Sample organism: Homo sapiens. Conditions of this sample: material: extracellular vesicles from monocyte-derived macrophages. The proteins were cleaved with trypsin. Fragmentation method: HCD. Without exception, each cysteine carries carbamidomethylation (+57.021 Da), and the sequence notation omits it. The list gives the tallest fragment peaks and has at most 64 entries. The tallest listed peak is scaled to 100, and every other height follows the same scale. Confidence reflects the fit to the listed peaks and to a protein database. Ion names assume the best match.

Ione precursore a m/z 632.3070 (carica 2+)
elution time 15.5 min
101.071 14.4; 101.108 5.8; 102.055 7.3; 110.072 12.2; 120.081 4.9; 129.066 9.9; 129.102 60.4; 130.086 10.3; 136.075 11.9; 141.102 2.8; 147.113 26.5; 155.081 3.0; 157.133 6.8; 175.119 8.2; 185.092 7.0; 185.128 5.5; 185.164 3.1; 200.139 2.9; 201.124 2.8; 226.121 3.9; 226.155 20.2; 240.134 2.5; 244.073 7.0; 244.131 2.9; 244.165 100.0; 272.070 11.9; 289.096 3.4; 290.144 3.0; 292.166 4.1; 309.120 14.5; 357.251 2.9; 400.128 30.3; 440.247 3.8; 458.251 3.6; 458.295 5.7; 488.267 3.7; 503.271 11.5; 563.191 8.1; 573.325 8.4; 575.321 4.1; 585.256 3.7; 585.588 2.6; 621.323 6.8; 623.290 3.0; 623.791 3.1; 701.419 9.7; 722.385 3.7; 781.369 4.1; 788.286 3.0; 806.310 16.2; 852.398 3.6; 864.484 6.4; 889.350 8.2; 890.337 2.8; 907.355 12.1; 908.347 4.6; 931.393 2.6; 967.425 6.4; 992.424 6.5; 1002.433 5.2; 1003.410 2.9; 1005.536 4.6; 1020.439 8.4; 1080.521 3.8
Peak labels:
- imm Q, 101.071
- imm K, 101.108
- y_1-H2O, 129.102
- y_1-NH3, 130.086
- imm Y, 136.075
- y_1, 147.113
- y_2-H2O, 226.155
- a_2, 244.073
- internal KD, 244.131
- y_2, 244.165
- b_2, 272.070
- internal CQ, 289.096
- internal YK, 292.166
- y_3, 357.251
- b_3, 400.128
- y_4, 458.295
- y_8-NH3(2+), 488.267
- b_4, 563.191
- y_5, 573.325
- p-H2O(2+), 623.290
- p-NH3(2+), 623.791
- y_6, 701.419
- b_6, 806.310
- y_7, 864.484
- b_7-H2O, 889.350
- b_7-NH3, 890.337
- b_7, 907.355
- b_8-H2O, 1002.433
- b_8-NH3, 1003.410
- b_8, 1020.439
Assignment: (pyro)-QCQYKDTLPK (confident)
PTMs: cyclisation to pyroglutamate on the N-terminus; Intensity explained: 70%; Backbone bonds with an ion: 8 of 9; Organism: Homo sapiens; Neutral mass: 1262.599 Da